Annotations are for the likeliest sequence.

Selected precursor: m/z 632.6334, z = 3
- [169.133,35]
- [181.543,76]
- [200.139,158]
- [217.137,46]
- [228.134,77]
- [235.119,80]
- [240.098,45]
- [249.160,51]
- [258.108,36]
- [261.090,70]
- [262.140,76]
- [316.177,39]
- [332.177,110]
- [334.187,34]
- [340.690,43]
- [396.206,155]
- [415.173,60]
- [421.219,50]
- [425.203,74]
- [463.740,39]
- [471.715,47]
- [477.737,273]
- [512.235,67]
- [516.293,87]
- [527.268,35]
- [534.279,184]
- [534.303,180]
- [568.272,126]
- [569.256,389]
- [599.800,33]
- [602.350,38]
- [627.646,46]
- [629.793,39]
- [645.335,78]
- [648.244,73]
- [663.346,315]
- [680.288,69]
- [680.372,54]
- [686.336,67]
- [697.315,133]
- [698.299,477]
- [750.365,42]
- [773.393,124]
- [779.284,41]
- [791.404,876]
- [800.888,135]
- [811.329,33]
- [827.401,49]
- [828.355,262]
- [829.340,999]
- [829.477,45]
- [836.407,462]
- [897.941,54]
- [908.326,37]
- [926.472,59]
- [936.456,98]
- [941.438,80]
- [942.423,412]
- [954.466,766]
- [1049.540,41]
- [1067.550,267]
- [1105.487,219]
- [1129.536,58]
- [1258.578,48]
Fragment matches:
829.340 → y7+
791.404 → b7+
954.466 → b8+
698.299 → y6+
942.423 → y8+
569.256 → y5+
663.346 → b6+
477.737 → b8++
1067.550 → b9+
1105.487 → y9+
534.279 → b9++
534.303 → b5+
396.206 → b7++
773.393 → b7-H2O+
332.177 → b6++
936.456 → b8-H2O+
516.293 → b5-H2O+
235.119 → b2+
645.335 → b6-H2O+
262.140 → y2+
425.203 → y3+
261.090 → ME internal
680.288 → y6-H2O+
512.235 → y4+
415.173 → y7++
926.472 → a8+
421.219 → b4+
471.715 → y8++
240.098 → EQ-H2O internal
1049.540 → b9-H2O+
316.177 → b3-H2O+
258.108 → EQ internal
334.187 → b3+
811.329 → y7-H2O+
599.800 → b10++
Sequences that fit:
1. HPVSLEQYLMEGSYN[Deamidated]K - confident
Mods: deamidation on N15
Elemental formula: C84H126N20O28S
Matched intensity: 74%

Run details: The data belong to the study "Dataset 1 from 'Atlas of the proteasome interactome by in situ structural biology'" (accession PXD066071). Organism of origin: Homo sapiens. The protein sample was treated with trypsin for digestion. The mass spectrometer used for acquisition was Orbitrap Eclipse.